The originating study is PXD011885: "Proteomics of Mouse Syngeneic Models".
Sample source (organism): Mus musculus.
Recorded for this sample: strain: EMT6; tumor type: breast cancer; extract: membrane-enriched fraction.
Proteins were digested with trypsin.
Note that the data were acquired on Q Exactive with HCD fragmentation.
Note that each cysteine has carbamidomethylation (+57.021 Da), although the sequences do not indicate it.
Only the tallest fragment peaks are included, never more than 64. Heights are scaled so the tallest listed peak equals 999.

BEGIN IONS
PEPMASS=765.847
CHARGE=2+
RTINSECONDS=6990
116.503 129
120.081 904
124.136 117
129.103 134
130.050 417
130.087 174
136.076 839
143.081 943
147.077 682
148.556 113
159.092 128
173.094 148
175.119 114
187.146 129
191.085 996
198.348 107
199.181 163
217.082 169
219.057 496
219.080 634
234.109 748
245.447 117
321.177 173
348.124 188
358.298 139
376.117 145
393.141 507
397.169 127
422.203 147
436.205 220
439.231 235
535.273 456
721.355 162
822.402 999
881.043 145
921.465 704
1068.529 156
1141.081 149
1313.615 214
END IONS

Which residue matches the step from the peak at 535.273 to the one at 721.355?
Observed difference: 186.082. Matching residue: tryptophan (W). Residue mass: 186.079.

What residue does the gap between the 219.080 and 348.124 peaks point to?
The distance between the peaks is 129.044, which fits the residue mass of glutamate (E), 129.043.

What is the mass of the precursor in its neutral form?
1529.679 Da, calculated as (m/z − 1.00728) × 2.

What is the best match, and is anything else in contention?
SMEDFVTWVDSSK
Match confidence: firm, 99%

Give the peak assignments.
| m/z | ion |
|---|---|
| 120.081 | imm. F |
| 129.103 | y1-H2O |
| 130.087 | y1-NH3 |
| 159.092 | imm. W |
| 191.085 | a2 |
| 219.080 | b2 |
| 321.177 | y3 |
| 348.124 | b3 |
| 376.117 | MED internal |
| 436.205 | y4 |
| 535.273 | y5 |
| 721.355 | y6 |
| 822.402 | y7 |
| 921.465 | y8 |
| 1068.529 | y9 |

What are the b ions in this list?
b2 and b3.